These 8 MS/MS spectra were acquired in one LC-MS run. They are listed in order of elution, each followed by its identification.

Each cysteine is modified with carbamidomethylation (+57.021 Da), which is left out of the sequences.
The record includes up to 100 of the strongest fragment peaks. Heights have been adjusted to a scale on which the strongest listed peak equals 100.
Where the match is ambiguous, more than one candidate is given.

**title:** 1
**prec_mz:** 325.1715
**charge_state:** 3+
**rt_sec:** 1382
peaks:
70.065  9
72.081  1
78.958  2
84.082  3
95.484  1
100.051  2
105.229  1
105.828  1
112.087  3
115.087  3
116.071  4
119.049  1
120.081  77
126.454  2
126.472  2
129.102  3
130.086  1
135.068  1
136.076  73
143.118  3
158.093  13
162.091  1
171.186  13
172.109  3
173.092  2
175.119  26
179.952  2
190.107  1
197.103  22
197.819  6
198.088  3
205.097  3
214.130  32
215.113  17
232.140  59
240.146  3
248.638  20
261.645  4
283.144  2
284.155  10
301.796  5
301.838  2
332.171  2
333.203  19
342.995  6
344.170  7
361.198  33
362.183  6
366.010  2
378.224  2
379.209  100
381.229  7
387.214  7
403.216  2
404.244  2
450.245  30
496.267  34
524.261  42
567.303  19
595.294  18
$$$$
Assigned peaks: 112.087: imm R-NH3 | 120.081: imm F | 136.076: imm Y | 158.093: y1-NH3+ | 175.119: y1+ | 190.107: y3++ | 197.103: b2-NH3+ | 205.097: internal-FG | 214.130: b2+ | 215.113: y2-NH3+ | 232.140: y2+ | 333.203: a3+ | 344.170: b3-NH3+ | 361.198: b3+ | 362.183: y3-NH3+ | 379.209: y3+ | 450.245: y4+ | 496.267: a4+ | 524.261: b4+ | 567.303: a5+ | 595.294: b5+
Best candidate: GRFYAFGR [0.99]
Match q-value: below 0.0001
From protein: Elongation factor 2 (SMACR_00852, A0A8S9A7J5)

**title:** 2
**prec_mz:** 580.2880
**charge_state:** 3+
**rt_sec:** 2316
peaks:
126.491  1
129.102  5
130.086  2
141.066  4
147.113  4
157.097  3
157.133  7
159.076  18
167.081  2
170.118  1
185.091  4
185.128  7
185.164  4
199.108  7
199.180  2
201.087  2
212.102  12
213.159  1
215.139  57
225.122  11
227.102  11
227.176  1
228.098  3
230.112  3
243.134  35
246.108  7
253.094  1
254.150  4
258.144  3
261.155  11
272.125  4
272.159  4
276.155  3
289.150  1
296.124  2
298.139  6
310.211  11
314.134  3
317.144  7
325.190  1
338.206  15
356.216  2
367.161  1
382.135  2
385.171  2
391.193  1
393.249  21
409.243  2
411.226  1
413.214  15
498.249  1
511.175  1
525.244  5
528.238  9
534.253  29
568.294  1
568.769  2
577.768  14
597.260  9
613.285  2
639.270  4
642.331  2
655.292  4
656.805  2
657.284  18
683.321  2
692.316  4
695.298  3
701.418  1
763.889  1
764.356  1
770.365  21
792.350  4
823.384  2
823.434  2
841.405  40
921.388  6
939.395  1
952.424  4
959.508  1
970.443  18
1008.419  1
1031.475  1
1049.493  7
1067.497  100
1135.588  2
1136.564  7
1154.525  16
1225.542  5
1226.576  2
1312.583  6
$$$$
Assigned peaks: 129.102: y1-H2O+ | 130.086: y1-NH3+ | 141.066: internal-AS-H2O | 147.113: y1+ | 157.097: internal-SP-CO | 157.133: internal-IA-CO | 159.076: internal-AS | 167.081: internal-SP-H2O | 185.091: internal-SP | 185.128: internal-IA | 199.108: internal-PE-CO | 199.180: internal-LI-CO | 201.087: internal-EA | 212.102: internal-ASA-H2O | 215.139: a2+ | 225.122: b2-H2O+ | 227.102: internal-PE | 227.176: internal-LI | 228.098: internal-SAS-H2O | 230.112: internal-ASA | 243.134: b2+ | 246.108: internal-SAS | 253.094: internal-DH | 254.150: internal-IAS-H2O | 258.144: y2-H2O+ | 272.159: internal-IAS | 276.155: y2+ | 296.124: internal-SPE-H2O | 298.139: internal-PEA | 314.134: internal-SPE | 317.144: internal-ASAS | 338.206: b3-H2O+ | 356.216: b3+ | 382.135: internal-EDH | 385.171: internal-ASPE | 409.243: b4-H2O+ | 413.214: y3+ | 511.175: internal-EDHE | 525.244: y9-H2O++ | 528.238: y4+ | 534.253: y9++ | 568.769: y10-H2O++ | 577.768: y10++ | 613.285: y11++ | 639.270: y5-H2O+ | 655.292: internal-PEALED | 656.805: y12++ | 657.284: y5+ | 683.321: y13-H2O++ | 692.316: y13++ | 770.365: y6+ | 823.384: y7-H2O+ | 841.405: y7+ | 952.424: y8-H2O+ | 970.443: y8+ | 1049.493: y9-H2O+ | 1067.497: y9+ | 1154.525: y10+ | 1312.583: y12+
Best candidate: ELIASASPEALEDHEK [0.99]
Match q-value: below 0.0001
From protein: eIF-2-alpha kinase activator GCN1 (SMACR_07644, A0A8S8ZWV6)

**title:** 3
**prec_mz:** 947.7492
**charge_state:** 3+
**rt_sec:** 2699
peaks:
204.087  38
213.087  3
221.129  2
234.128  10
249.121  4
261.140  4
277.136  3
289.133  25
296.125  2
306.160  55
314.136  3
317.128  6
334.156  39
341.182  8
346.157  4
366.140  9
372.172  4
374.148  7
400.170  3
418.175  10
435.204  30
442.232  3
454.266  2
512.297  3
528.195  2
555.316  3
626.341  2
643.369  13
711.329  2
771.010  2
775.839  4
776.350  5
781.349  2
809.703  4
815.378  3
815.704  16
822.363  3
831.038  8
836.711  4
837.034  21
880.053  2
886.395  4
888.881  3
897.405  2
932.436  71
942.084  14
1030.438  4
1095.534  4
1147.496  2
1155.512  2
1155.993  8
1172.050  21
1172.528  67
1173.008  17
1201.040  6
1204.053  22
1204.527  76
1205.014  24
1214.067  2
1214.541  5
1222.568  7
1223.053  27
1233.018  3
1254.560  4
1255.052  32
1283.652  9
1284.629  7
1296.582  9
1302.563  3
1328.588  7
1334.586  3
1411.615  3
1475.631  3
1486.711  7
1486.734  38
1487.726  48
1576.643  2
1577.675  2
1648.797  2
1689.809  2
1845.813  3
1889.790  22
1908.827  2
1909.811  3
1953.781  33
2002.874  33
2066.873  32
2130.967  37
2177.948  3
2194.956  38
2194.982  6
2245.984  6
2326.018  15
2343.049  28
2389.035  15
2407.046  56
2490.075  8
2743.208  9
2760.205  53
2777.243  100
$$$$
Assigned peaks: 296.125: internal-TPD-H2O | 306.160: a2+ | 314.136: internal-TPD | 334.156: b2+ | 341.182: internal-PDK | 435.204: b3+ | 442.232: internal-TPDK | 454.266: internal-PDKL | 512.297: y4-NH3+ | 626.341: y5-NH3+ | 643.369: y5+ | 775.839: y12++ | 888.881: b14-H2O++ | 932.436: y7+ | 942.084: parent-NH3+++ | 1030.438: y8-NH3+ | 1155.512: y18++ | 1254.560: y20++ | 1845.813: b15-CH4SO+ | 1889.790: y15-CH4SO+ | 1909.811: b15+ | 1953.781: y15+ | 2002.874: y16-CH4SO+ | 2066.873: y16+ | 2130.967: y17-CH4SO+ | 2177.948: y17-NH3+ | 2194.956: y17+ | 2245.984: y18-CH4SO+ | 2343.049: y19-CH4SO+ | 2389.035: y19-H2O+ | 2407.046: y19+ | 2490.075: y20-H2O+
Best candidate: WFTPDKLNCENEM(+15.99)LDCENPTRR [0.90]
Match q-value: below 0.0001
From protein: Multicopper oxidase (SMACR_03042, A0A8S8ZTW7)

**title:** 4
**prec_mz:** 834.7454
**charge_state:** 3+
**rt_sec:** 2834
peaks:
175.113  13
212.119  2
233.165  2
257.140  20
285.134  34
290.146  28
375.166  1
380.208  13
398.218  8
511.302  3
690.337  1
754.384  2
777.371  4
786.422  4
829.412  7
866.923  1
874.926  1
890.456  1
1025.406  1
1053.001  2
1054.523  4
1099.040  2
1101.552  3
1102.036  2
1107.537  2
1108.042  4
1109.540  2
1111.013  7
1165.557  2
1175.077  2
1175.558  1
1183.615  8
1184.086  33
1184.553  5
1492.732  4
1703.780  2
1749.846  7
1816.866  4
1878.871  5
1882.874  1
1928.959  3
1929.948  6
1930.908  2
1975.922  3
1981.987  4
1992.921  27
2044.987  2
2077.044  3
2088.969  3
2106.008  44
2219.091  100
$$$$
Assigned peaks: 257.140: a2+ | 285.134: b2+ | 290.146: y2+ | 380.208: b3-H2O+ | 398.218: b3+ | 511.302: b4+ | 690.337: y6+ | 754.384: b6+ | 777.371: y7+ | 874.926: y15++ | 890.456: y8+ | 1053.001: y18++ | 1109.540: y19++ | 1882.874: b16-NH3+
Best candidate: HFILNEQETNRETISSVVDDR [0.90]
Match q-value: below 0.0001
From protein: Beta-glucosidase cel3A (SMACR_05638, A0A8S8ZIP8)

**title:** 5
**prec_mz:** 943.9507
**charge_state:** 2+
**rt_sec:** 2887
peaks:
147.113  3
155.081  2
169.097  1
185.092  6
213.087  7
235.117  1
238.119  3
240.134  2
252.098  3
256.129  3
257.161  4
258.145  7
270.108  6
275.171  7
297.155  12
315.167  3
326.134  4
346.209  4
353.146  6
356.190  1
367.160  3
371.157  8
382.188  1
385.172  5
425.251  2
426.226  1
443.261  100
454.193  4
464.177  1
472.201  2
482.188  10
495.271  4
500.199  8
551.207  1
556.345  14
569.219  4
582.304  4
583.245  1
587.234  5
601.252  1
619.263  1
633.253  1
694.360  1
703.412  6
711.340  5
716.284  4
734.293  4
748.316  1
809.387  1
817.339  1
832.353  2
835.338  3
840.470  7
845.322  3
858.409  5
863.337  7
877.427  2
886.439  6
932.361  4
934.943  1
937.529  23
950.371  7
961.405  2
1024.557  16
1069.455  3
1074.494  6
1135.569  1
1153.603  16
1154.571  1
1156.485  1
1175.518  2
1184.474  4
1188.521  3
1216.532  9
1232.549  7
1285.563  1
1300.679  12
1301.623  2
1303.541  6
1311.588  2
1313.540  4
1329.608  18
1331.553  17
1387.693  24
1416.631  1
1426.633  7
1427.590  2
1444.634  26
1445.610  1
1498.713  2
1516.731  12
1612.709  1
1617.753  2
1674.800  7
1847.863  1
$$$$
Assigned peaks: 147.113: y1+ | 155.081: internal-PG | 169.097: internal-PA | 185.092: a2+ | 213.087: b2+ | 235.117: internal-PH | 238.119: internal-PGT-H2O | 252.098: b3-H2O+ | 256.129: internal-PGT | 257.161: y2-H2O+ | 258.145: y2-NH3+ | 270.108: b3+ | 275.171: y2+ | 297.155: internal-PAQ | 346.209: y3+ | 353.146: b4-H2O+ | 371.157: b4+ | 382.188: internal-PHF | 385.172: internal-PGTE | 425.251: y4-H2O+ | 443.261: y4+ | 472.201: a5+ | 482.188: b5-H2O+ | 495.271: internal-PHFI | 500.199: b5+ | 556.345: y5+ | 569.219: b6-H2O+ | 587.234: b6+ | 694.360: y12++ | 703.412: y6+ | 716.284: b7-H2O+ | 734.293: b7+ | 809.387: y14++ | 840.470: y7+ | 845.322: b8-H2O+ | 863.337: b8+ | 877.427: y16-H2O++ | 886.439: y16++ | 932.361: b9-H2O+ | 934.943: parent-H2O++ | 937.529: y8+ | 950.371: b9+ | 1024.557: y9+ | 1135.569: y10-H2O+ | 1153.603: y10+ | 1156.485: a11+ | 1184.474: b11+ | 1300.679: y11+ | 1313.540: b12-H2O+ | 1331.553: b12+ | 1387.693: y12+ | 1426.633: b13-H2O+ | 1444.634: b13+ | 1498.713: y13-H2O+ | 1516.731: y13+ | 1612.709: b15+ | 1674.800: y15+
Best candidate: DPGTESFESPHFIPAQK [0.99]
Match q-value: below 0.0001
From protein: Uncharacterized protein (SMACR_09397, A0A8S8ZFY6)

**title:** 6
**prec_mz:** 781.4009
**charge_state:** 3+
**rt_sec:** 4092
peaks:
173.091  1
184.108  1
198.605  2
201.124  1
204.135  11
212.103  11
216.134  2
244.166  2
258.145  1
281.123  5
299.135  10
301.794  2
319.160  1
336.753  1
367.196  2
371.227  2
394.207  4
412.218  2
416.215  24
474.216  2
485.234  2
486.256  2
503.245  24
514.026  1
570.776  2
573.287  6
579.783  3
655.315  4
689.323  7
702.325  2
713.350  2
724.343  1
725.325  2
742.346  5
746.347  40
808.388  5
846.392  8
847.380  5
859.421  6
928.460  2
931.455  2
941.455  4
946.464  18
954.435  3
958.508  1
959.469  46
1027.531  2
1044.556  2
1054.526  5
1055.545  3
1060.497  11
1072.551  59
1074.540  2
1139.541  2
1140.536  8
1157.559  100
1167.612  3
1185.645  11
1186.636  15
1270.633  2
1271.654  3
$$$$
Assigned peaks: 173.091: b3++ | 184.108: internal-PN-CO | 201.124: internal-SL | 204.135: y2+ | 212.103: internal-PN | 216.134: b2+ | 258.145: internal-KE | 281.123: internal-PNS-H2O | 299.135: internal-PNS | 319.160: y3+ | 371.227: internal-SGLI | 412.218: internal-IPNS | 416.215: y4+ | 474.216: b4+ | 485.234: y5-H2O+ | 486.256: internal-KEEV | 503.245: y5+ | 570.776: y11-NH3++ | 573.287: b5+ | 655.315: internal-PNSLGW | 689.323: y6+ | 702.325: b6+ | 746.347: y7+ | 846.392: b8+ | 859.421: y8+ | 928.460: y9-H2O+ | 941.455: b9-H2O+ | 946.464: y9+ | 959.469: b9+ | 1044.556: a10+ | 1054.526: b10-H2O+ | 1055.545: b10-NH3+ | 1060.497: y10+ | 1072.551: b10+ | 1139.541: y11-H2O+ | 1140.536: y11-NH3+ | 1157.559: y11+ | 1167.612: b11-H2O+ | 1185.645: b11+ | 1270.633: y12+
Best candidate: SKEEVESGLIIPNSLGWSPDGK [0.99]
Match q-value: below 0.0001
From protein: SMP-30/Gluconolactonase/LRE-like region domain-containing protein (SMACR_06488, A0A8S8ZM65)

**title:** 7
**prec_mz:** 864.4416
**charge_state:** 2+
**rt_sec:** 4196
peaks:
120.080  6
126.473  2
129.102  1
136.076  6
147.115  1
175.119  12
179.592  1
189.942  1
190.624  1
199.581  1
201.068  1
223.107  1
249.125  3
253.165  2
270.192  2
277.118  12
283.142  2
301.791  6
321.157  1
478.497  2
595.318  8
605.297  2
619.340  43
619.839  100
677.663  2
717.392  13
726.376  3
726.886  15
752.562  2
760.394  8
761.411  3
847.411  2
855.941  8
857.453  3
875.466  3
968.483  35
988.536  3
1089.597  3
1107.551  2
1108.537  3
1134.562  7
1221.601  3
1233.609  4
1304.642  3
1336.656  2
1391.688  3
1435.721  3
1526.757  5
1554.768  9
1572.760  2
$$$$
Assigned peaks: 120.080: imm F | 136.076: imm Y | 175.119: y1+ | 249.125: a2+ | 270.192: internal-LR | 277.118: b2+ | 321.157: y2-NH3+ | 595.318: y5+ | 619.340: y10++ | 726.376: y12++ | 760.394: b6+ | 857.453: b7+ | 968.483: y8+ | 1107.551: y9-NH3+
Best candidate: FEVDLRPFEVASYR [0.90]
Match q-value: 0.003
From protein: Alpha-mannosidase (SMACR_00353, A0A8S8ZHH8)

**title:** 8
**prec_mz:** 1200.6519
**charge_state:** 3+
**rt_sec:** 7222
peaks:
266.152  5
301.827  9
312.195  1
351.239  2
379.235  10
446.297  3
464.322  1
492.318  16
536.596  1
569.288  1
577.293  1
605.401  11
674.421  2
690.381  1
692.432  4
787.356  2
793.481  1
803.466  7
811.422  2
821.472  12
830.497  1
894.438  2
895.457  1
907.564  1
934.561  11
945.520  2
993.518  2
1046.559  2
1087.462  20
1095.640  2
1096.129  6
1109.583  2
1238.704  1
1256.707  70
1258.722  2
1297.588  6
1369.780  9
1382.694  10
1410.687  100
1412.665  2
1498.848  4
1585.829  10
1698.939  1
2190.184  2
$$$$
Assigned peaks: 266.152: internal-PPA | 379.235: internal-IPPA | 446.297: y4+ | 492.318: internal-PPALL | 569.288: internal-PITDAA | 605.401: internal-PPALLI | 787.356: b7+ | 830.497: y8+ | 945.520: y9+ | 1046.559: y10+ | 1087.462: b10+ | 1095.640: y21++ | 1238.704: y12-H2O+ | 1256.707: y12+ | 1297.588: b12+ | 1369.780: y13+ | 1382.694: a13+ | 1410.687: b13+ | 1498.848: y14+ | 1698.939: y16+
Best candidate: ADDTRVEGQDPLIPPALLISEIPITDAALETVVK [0.90]
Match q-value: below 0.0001
From protein: Phospho-2-dehydro-3-deoxyheptonate aldolase (SMACR_03269, A0A8S9A1B4)

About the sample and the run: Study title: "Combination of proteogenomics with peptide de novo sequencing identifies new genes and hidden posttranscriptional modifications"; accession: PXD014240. The sample was prepared from Sordaria macrospora. Experimental condition: strain: R19027 (wild type); genotype: wild type; genome: PRJNA391581; material: mycelium; time: 7 days; medium: BMM liquid medium; method: trypsin digestion, pH 8. Enzyme used for proteolysis: trypsin.